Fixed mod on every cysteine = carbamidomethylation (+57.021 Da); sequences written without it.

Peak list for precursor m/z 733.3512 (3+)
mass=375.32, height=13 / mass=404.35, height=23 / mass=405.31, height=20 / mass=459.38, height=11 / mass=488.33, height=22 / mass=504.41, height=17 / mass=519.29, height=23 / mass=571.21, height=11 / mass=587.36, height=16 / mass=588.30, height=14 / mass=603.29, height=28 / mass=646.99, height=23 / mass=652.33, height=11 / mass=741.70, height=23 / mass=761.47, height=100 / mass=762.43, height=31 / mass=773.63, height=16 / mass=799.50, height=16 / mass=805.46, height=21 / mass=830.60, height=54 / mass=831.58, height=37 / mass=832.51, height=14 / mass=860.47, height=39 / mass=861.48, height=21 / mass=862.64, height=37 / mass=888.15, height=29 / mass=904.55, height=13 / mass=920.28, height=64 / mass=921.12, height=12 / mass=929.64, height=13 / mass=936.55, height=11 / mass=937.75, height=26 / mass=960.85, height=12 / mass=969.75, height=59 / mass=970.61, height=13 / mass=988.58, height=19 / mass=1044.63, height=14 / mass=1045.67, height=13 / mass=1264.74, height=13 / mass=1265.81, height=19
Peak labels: y15^2+ at 920.28 | y16^2+ at 969.75 | b14^2+ at 830.60 | y14^2+ at 862.64 | y16^3+ at 646.99 | y12^2+ at 741.70 | y13^2+ at 805.46 | y8^2+ at 504.41 | y6 at 799.50 | b10-H2O^2+ at 587.36 | y5 at 652.33 | b5-H2O at 571.21 | y7 at 936.55
Assignment: M[Oxidation]LVDNKPFTEAHFNLM[Oxidation]MK (75%); alternatively M[Oxidation]LVDNKPFTEAHFNLMM[Oxidation]K (20%)
These differ only in where the modification sits.
Protein: Uncharacterized protein (B9G79_15205, A0A1Z3NBF5); Protein positions: 1-18

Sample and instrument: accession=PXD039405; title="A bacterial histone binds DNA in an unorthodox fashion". The proteins had been digested by trypsin. Acquired with CID fragmentation. Expect fragment mass errors of up to 0.5 m/z.